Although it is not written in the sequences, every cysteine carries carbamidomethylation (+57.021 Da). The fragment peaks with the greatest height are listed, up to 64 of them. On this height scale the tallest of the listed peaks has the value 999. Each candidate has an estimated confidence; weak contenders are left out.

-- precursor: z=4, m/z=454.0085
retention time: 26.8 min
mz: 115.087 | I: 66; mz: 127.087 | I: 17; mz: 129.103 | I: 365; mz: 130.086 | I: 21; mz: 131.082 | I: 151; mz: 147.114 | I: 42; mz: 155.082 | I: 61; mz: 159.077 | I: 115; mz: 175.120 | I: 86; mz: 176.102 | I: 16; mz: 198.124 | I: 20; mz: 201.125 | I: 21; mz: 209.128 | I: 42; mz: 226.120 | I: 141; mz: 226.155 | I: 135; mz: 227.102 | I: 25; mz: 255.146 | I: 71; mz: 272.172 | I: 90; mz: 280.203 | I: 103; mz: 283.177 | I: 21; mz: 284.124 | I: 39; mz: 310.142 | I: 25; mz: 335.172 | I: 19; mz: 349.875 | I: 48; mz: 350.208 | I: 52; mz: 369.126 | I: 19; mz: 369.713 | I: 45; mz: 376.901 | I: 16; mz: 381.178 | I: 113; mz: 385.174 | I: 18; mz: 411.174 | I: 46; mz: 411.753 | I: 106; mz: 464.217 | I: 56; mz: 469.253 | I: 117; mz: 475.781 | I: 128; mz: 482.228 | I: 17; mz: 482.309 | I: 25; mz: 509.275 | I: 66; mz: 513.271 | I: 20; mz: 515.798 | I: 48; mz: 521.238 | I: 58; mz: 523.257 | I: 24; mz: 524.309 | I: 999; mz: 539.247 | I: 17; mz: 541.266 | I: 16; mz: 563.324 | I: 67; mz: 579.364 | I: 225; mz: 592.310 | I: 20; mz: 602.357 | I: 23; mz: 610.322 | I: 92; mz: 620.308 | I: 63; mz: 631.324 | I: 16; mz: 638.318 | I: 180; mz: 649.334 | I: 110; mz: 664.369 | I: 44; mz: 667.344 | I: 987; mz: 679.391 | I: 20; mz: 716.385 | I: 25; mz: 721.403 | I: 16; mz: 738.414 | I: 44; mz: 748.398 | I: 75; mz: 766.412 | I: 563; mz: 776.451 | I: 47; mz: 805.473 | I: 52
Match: KPGPETGVPQSRPPIPR
Match probability: 99%
Modifications: none; Elemental formula: C80H133N25O23; Calculated monoisotopic mass: 1812.0006 Da; Mass error: +2.4 ppm; Share of listed intensity explained: 77%; Source protein: E3 ubiquitin-protein ligase RNF43 (RNF43, Q68DV7); Position in protein: 568-584; Organism: Homo sapiens; Measured neutral mass: 1812.005 Da; Order not fixed by the main ion series: K1-P2, P4-E5, S11-R12, P14-I15
Ions assigned:
mz: 115.087 | I: 66 | annotation: n/a; mz: 127.087 | I: 17 | annotation: internal PG-CO; mz: 129.103 | I: 365 | annotation: n/a; mz: 130.086 | I: 21 | annotation: n/a; mz: 131.082 | I: 151 | annotation: internal TG-CO; mz: 147.114 | I: 42 | annotation: n/a; mz: 155.082 | I: 61 | annotation: internal PG; mz: 159.077 | I: 115 | annotation: internal TG; mz: 175.120 | I: 86 | annotation: y1+; mz: 176.102 | I: 16 | annotation: n/a; mz: 198.124 | I: 20 | annotation: internal PQ-CO; mz: 201.125 | I: 21 | annotation: n/a; mz: 209.128 | I: 42 | annotation: b2-NH3+; mz: 226.120 | I: 141 | annotation: internal PQ; mz: 226.155 | I: 135 | annotation: b2+; mz: 227.102 | I: 25 | annotation: internal PE; mz: 255.146 | I: 71 | annotation: y2-NH3+; mz: 272.172 | I: 90 | annotation: y2+; mz: 280.203 | I: 103 | annotation: n/a; mz: 283.177 | I: 21 | annotation: b3+; mz: 284.124 | I: 39 | annotation: internal GPE; mz: 310.142 | I: 25 | annotation: n/a; mz: 335.172 | I: 19 | annotation: n/a; mz: 349.875 | I: 48 | annotation: y9+++; mz: 350.208 | I: 52 | annotation: y9+++ M+1; mz: 369.126 | I: 19 | annotation: n/a; mz: 369.713 | I: 45 | annotation: n/a; mz: 376.901 | I: 16 | annotation: n/a; mz: 381.178 | I: 113 | annotation: internal PGPE; mz: 385.174 | I: 18 | annotation: internal GPET; mz: 411.174 | I: 46 | annotation: n/a; mz: 411.753 | I: 106 | annotation: y7++; mz: 464.217 | I: 56 | annotation: n/a; mz: 469.253 | I: 117 | annotation: internal PQSR; mz: 475.781 | I: 128 | annotation: y8++; mz: 482.228 | I: 17 | annotation: internal PGPET; mz: 482.309 | I: 25 | annotation: y4+; mz: 509.275 | I: 66 | annotation: b5+; mz: 513.271 | I: 20 | annotation: n/a; mz: 515.798 | I: 48 | annotation: y9-NH3++; mz: 521.238 | I: 58 | annotation: n/a; mz: 523.257 | I: 24 | annotation: n/a; mz: 524.309 | I: 999 | annotation: y9++; mz: 539.247 | I: 17 | annotation: internal PGPETG; mz: 541.266 | I: 16 | annotation: n/a; mz: 563.324 | I: 67 | annotation: n/a; mz: 579.364 | I: 225 | annotation: y5+; mz: 592.310 | I: 20 | annotation: b6-H2O+; mz: 602.357 | I: 23 | annotation: y11++; mz: 610.322 | I: 92 | annotation: b6+; mz: 620.308 | I: 63 | annotation: n/a; mz: 631.324 | I: 16 | annotation: n/a; mz: 638.318 | I: 180 | annotation: n/a; mz: 649.334 | I: 110 | annotation: b7-H2O+; mz: 664.369 | I: 44 | annotation: n/a; mz: 667.344 | I: 987 | annotation: b7+; mz: 679.391 | I: 20 | annotation: n/a; mz: 716.385 | I: 25 | annotation: n/a; mz: 721.403 | I: 16 | annotation: n/a; mz: 738.414 | I: 44 | annotation: a8+; mz: 748.398 | I: 75 | annotation: b8-H2O+; mz: 766.412 | I: 563 | annotation: b8+; mz: 776.451 | I: 47 | annotation: n/a; mz: 805.473 | I: 52 | annotation: y7-NH3+

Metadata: Source species: Homo sapiens. Cleavage enzyme: trypsin. Which fragmentation method? HCD.